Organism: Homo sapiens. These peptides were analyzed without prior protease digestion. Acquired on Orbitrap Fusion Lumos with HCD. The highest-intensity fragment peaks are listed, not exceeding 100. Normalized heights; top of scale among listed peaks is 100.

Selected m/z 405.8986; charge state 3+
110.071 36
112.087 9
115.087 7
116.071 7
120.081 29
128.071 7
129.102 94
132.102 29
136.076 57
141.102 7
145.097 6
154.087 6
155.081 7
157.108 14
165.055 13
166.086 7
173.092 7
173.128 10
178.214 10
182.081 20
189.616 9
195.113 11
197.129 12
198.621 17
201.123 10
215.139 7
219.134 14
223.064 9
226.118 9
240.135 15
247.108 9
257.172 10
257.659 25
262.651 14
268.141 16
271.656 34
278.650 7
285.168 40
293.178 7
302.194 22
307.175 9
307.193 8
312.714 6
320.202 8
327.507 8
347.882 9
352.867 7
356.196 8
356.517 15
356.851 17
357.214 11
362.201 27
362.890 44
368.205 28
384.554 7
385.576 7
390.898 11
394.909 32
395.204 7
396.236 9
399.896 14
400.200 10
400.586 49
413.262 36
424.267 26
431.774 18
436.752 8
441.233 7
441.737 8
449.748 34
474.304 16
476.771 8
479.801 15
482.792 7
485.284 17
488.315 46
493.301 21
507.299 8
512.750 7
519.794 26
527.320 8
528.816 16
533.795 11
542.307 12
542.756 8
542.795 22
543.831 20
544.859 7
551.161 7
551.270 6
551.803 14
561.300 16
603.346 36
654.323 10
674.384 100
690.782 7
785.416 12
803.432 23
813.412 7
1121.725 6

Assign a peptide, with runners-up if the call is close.
1) RQKEAERVSL [99%]

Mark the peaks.
112.087: immonium R-NH3
132.102: y(1)
198.621: b(3)-NH3^2
201.123: y(2)-H2O
219.134: y(2)
257.172: a(2)
262.651: b(4)-H2O^2
268.141: b(2)-NH3
271.656: b(4)^2
285.168: b(2)
307.175: b(5)^2
396.236: b(3)-NH3
399.896: precursor-H2O^3
413.262: b(3)
441.233: b(7)-NH3^2
449.748: b(7)^2
474.304: y(4)
533.795: b(9)-H2O^2
542.307: b(4)
542.795: b(9)^2
603.346: y(5)
674.384: y(6)
785.416: y(7)-H2O
803.432: y(7)